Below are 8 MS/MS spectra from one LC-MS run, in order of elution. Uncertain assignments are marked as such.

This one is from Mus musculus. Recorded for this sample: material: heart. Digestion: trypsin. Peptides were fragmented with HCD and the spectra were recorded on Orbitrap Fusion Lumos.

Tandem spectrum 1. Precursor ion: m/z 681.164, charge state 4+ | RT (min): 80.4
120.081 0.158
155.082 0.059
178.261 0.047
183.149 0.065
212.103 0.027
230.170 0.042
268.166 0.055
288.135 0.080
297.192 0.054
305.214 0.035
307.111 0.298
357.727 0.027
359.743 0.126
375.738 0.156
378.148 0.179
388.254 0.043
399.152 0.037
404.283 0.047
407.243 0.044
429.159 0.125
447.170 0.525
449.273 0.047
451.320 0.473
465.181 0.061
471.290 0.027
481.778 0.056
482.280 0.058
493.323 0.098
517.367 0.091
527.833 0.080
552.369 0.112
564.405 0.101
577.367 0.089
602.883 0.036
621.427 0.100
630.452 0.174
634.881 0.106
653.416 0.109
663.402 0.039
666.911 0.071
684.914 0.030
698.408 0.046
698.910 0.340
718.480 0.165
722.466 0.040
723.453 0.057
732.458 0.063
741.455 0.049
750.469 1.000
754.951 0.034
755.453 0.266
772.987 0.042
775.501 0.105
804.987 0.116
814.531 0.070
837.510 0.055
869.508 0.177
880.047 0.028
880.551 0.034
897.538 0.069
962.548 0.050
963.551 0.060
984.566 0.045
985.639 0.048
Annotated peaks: 451.320 -> y1 +K[TMTpro], 564.405 -> y2 +L, 962.548 -> y6, 481.778 -> y6^2, 404.283 -> b1 +[TMTpro]-V, 517.367 -> b2 +I, 630.452 -> b3 +L, 305.214 -> cleaved tag, 482.280 -> y6^2 iso1, 963.551 -> y6 iso1
First choice: [TMTpro]-VILPPGK[TMTpro]ELAMPGEDLK[TMTpro] picked at isotope +2
Confidence: good, 85%
Modifications: a TMTpro tag on the N-terminus, a TMTpro tag on K7 and a TMTpro tag on K17 | Formula: C106[13C]21H214N22[15N]6O33S | From protein: Elongation factor Tu, mitochondrial (Tufm, Q8BFR5) | Location: 389-405 | Residues whose order the peaks leave open: P4-M11, P12-D15

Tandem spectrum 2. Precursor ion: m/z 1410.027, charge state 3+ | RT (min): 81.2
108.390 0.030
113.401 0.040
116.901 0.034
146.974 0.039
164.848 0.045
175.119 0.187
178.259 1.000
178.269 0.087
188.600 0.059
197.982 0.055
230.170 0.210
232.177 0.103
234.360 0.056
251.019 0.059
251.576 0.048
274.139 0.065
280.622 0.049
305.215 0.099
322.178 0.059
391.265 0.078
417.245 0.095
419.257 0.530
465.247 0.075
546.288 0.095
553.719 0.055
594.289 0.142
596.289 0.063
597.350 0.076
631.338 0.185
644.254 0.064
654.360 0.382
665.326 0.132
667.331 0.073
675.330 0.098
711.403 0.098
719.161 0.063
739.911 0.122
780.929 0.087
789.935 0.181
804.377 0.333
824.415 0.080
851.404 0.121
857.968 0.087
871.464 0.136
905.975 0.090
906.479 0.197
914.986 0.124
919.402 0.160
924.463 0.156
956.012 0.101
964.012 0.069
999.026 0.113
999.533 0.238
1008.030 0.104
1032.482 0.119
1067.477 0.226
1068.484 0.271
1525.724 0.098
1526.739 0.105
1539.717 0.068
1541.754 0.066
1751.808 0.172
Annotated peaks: 175.119 -> y1 +R, 417.245 -> y3 +LE, 546.288 -> y4 +E, 675.330 -> y5 +E, 804.377 -> y6 +E, 919.402 -> y7 +D, 1032.482 -> y8 +L, 1539.717 -> y13, 419.257 -> b1 +[TMTpro]-N, 631.338 -> b3 +PD, 654.360 -> b6^2 +K[TMTpro]ED, 789.935 -> b9^2 +LGT, 871.464 -> b10^2 +Y, 914.986 -> b11^2 +S, 1008.030 -> b13^2 +VS, 780.929 -> b9-H2O^2, 905.975 -> b11-H2O^2, 956.012 -> b12-NH3^2, 999.026 -> b13-H2O^2, 391.265 -> a1, 274.139 -> internal SVS, 305.215 -> cleaved tag, 906.479 -> b11-H2O^2 iso1, 999.533 -> b13-H2O^2 iso1
First choice: [TMTpro]-NPDK[TMTpro]EDLGTYSVSVSDTDGVSSSFVLDEEELER picked at isotope +1
Confidence: tentative, 45%
Other possibilities: [TMTpro]-NPDK[TMTpro]EDIGTYSVSVSDTDGVSSSFVLDEEELER picked at isotope +1 (tentative, 45%)
The sequence fits with Ile and with Leu.

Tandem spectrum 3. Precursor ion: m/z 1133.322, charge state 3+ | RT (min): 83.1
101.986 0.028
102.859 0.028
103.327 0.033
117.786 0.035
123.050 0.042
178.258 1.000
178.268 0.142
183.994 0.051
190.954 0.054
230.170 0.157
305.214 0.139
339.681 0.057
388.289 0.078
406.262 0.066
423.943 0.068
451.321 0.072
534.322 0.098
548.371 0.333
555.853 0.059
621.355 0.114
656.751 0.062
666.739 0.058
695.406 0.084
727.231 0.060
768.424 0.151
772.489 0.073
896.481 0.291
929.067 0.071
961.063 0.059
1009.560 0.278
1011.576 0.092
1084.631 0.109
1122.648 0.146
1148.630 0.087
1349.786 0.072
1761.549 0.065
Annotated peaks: 451.321 -> y1 +K[TMTpro], 548.371 -> y2 +P, 695.406 -> y3 +M[Oxidation], 1148.630 -> y7, 406.262 -> b1 +[TMTpro]-T, 534.322 -> b2 +Q, 621.355 -> b3 +S, 768.424 -> b4 +F, 896.481 -> b5 +Q, 1009.560 -> b6 +L, 1122.648 -> b7 +I, 1349.786 -> b9 +VQ, 1084.631 -> y7-CH4SO, 772.489 -> internal PELK[TMTpro], 305.214 -> cleaved tag
First choice: [TMTpro]-TQSFQLIVQGAPELK[TMTpro]PNEIM[Oxidation]PK[TMTpro] picked at isotope +1
Confidence: firm, 98%
Modifications: a TMTpro tag on the N-terminus, a TMTpro tag on K15, oxidation on M20 and a TMTpro tag on K22 | Formula: C135[13C]21H257N31[15N]6O43S | From protein: Basal cell adhesion molecule (Bcam, Q9R069) | Location: 431-452 | Residues whose order the peaks leave open: V8-Q9, G10-K15, P16-I19

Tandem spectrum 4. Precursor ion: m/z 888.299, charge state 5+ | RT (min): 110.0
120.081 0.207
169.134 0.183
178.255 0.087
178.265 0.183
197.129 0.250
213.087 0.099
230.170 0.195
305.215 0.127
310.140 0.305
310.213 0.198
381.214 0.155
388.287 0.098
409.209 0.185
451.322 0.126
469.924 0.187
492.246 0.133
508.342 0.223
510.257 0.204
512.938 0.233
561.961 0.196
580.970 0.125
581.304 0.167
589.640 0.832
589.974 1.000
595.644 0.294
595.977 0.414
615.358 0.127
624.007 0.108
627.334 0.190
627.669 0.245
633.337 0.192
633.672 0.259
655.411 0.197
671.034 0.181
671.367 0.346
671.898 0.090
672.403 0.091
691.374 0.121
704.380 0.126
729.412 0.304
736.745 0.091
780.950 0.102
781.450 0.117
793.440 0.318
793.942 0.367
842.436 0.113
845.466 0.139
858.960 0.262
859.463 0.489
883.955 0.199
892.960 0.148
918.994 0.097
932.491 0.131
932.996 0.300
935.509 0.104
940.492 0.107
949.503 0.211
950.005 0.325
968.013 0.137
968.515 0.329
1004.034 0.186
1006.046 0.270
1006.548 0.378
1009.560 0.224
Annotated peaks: 451.322 -> y1 +K[TMTpro], 508.342 -> y2 +G, 655.411 -> y3 +F, 780.950 -> y8^2, 845.466 -> y9^2 +E, 1009.560 -> y13^2, 704.380 -> b7^2, 469.924 -> b7^3, 512.938 -> b8^3 +E, 842.436 -> b9^2 +F, 561.961 -> b9^3, 892.960 -> b10^2 +T, 595.644 -> b10^3, 949.503 -> b11^2 +I, 633.337 -> b11^3, 1006.046 -> b12^2 +I, 671.034 -> b12^3, 883.955 -> b10-H2O^2, 940.492 -> b11-H2O^2, 310.213 -> internal IPV, 120.081 -> imm F, 305.215 -> cleaved tag, 595.977 -> b10^3 iso1, 633.672 -> b11^3 iso1, 671.367 -> b12^3 iso1, 781.450 -> y8^2 iso1, 950.005 -> b11^2 iso1, 1006.548 -> b12^2 iso1
First choice: [TMTpro]-AMESHK[TMTpro]DEFTIIPVLVGALSESK[TMTpro]EQEFGK[TMTpro] picked at isotope +1
Confidence: good, 90%
Modifications: a TMTpro tag on the N-terminus, a TMTpro tag on K6, a TMTpro tag on K23 and a TMTpro tag on K29 | Formula: C175[13C]28H327N39[15N]8O59S | From protein: Protein MEMO1 (Memo1, Q91VH6) | Location: 143-171 | Residues whose order the peaks leave open: A1-D7, P13-V16, G17-S20, S22-E26

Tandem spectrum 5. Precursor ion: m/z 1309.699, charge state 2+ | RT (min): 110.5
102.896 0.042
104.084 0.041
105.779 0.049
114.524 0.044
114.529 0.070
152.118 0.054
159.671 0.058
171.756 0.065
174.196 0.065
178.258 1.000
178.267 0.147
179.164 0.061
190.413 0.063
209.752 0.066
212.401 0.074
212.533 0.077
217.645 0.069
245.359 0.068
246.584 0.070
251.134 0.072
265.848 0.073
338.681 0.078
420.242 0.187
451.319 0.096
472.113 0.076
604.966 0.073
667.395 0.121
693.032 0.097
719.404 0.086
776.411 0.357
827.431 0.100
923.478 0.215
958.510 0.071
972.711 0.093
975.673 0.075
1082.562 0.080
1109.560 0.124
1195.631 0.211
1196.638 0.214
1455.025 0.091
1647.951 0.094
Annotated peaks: 451.319 -> y1 +K[TMTpro], 667.395 -> y3 +SE, 827.431 -> y4 +C[Carbamidomethyl], 1195.631 -> y8, 420.242 -> b1 +[TMTpro]-D, 776.411 -> b4 +IQD, 923.478 -> b5 +F, 1109.560 -> b6 +W, 1196.638 -> y8 iso1
First choice: [TMTpro]-DIQDFWISLPGTLC[Carbamidomethyl]SEK[TMTpro] picked at isotope +1
Confidence: firm, 99%
Modifications: a TMTpro tag on the N-terminus, carbamidomethylation on C14 and a TMTpro tag on K17 | Formula: C106[13C]14H187N23[15N]4O35S | From protein: Glypican-1 (Gpc1, Q9QZF2) | Location: 387-403 | Residues whose order the peaks leave open: I2-D4, I7-L9, P10-L13, S15-E16

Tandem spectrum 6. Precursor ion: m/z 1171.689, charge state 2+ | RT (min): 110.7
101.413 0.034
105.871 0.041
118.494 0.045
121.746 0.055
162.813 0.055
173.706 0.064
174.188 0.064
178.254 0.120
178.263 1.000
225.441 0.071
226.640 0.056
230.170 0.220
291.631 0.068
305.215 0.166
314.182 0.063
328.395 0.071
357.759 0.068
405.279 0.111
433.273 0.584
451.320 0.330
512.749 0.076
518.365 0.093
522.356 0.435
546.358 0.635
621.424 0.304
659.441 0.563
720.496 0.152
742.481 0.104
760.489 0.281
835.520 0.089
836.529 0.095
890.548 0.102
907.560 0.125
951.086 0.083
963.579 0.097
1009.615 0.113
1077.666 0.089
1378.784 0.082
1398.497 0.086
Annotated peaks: 451.320 -> y1 +K[TMTpro], 522.356 -> y2 +A, 621.424 -> y3 +V, 720.496 -> y4 +V, 835.520 -> y5 +D, 963.579 -> y6 +Q, 433.273 -> b1 +[TMTpro]-Q, 546.358 -> b2 +L, 659.441 -> b3 +I, 760.489 -> b4 +T, 907.560 -> b5 +F, 1378.784 -> b9, 742.481 -> b4-H2O, 405.279 -> a1, 518.365 -> a2, 305.215 -> cleaved tag, 836.529 -> y5 iso1
First choice: [TMTpro]-QLITFTQELQDVVAK[TMTpro] picked at isotope +1
Confidence: firm, 99%
Modifications: a TMTpro tag on the N-terminus and a TMTpro tag on K15 | Formula: C94[13C]14H179N21[15N]4O31 | From protein: Titin (Ttn, A2ASS6) | Location: 2178-2192 | Residues whose order the peaks leave open: T6-L9

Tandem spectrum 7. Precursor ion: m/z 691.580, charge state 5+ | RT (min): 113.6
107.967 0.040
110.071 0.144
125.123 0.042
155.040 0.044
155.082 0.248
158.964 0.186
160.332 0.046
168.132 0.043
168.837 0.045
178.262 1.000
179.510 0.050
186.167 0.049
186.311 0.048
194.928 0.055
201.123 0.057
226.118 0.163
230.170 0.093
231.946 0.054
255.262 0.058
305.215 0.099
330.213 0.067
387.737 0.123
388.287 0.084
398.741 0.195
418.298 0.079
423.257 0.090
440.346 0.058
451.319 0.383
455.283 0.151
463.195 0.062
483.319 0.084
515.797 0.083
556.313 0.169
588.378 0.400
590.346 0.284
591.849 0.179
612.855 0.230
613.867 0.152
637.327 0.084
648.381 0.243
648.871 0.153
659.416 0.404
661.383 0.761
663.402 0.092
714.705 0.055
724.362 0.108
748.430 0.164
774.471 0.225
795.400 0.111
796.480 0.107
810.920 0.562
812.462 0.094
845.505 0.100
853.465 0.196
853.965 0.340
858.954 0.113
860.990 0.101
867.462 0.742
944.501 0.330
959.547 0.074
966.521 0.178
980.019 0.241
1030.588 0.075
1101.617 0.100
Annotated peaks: 451.319 -> y1 +K[TMTpro], 588.378 -> y2 +H, 659.416 -> y3 +A, 330.213 -> y3^2, 796.480 -> y4 +H, 398.741 -> y4^2, 455.283 -> y5^2 +L, 556.313 -> y7^2 +SD, 612.855 -> y8^2 +L, 648.381 -> y9^2 +A, 748.430 -> y11^2 +LS, 812.462 -> y13^2 +GA, 860.990 -> y14^2 +P, 590.346 -> b3 +[TMTpro]-VAD, 661.383 -> b4 +A, 774.471 -> b5 +L, 845.505 -> b6 +A, 959.547 -> b7 +N, 1030.588 -> b8 +A, 1101.617 -> b9 +A, 810.920 -> b14^2, 867.462 -> b15^2 +L, 944.501 -> b17^2 +PG, 980.019 -> b18^2 +A, 966.521 -> y16-NH3^2, 858.954 -> b15-NH3^2, 155.082 -> internal PG, 201.123 -> internal LS, 226.118 -> internal PGA, 463.195 -> internal HLD[Dehydrated]D, 110.071 -> imm H, 305.215 -> cleaved tag
First choice: [TMTpro]-VADALANAAGHLD[Dehydrated]DLPGALSALSDLHAHK[TMTpro]
Confidence: tentative, 45%
Other possibilities: [TMTpro]-VADALANAAGHLDD[Dehydrated]LPGALSALSDLHAHK[TMTpro] (tentative, 45%)
The site of the modification is ambiguous.

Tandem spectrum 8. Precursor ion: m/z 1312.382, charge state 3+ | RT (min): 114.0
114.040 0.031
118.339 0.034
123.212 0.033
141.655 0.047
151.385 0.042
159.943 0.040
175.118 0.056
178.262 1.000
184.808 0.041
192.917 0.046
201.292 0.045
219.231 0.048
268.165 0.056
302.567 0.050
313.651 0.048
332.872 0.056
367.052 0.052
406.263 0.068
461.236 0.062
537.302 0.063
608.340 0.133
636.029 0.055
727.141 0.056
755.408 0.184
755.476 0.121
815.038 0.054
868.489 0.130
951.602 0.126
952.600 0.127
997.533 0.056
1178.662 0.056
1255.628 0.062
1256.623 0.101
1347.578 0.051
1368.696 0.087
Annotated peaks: 175.118 -> y1 +R, 755.476 -> y7, 951.602 -> y9 +PV, 1178.662 -> y19^2, 406.263 -> b1 +[TMTpro]-T, 537.302 -> b2 +M, 608.340 -> b3 +A, 755.408 -> b4 +F, 868.489 -> b5 +L, 997.533 -> b6 +E, 1255.628 -> b8 +EE, 1368.696 -> b9 +L, 268.165 -> internal PGL, 461.236 -> internal AFLE, 952.600 -> y9 iso1, 1256.623 -> b8 iso1
First choice: [TMTpro]-TMAFLEEELPITAC[Carbamidomethyl]GVYTYGK[TMTpro]PVPGLVTLR picked at isotope +1
Confidence: good, 90%
Modifications: a TMTpro tag on the N-terminus, carbamidomethylation on C14 and a TMTpro tag on K21 | Formula: C168[13C]14H291N37[15N]4O50S2 | From protein: Pregnancy zone protein (Pzp, Q61838) | Location: 236-265 | Residues whose order the peaks leave open: P10-I11, T12-K21, P22-V23, P24-L29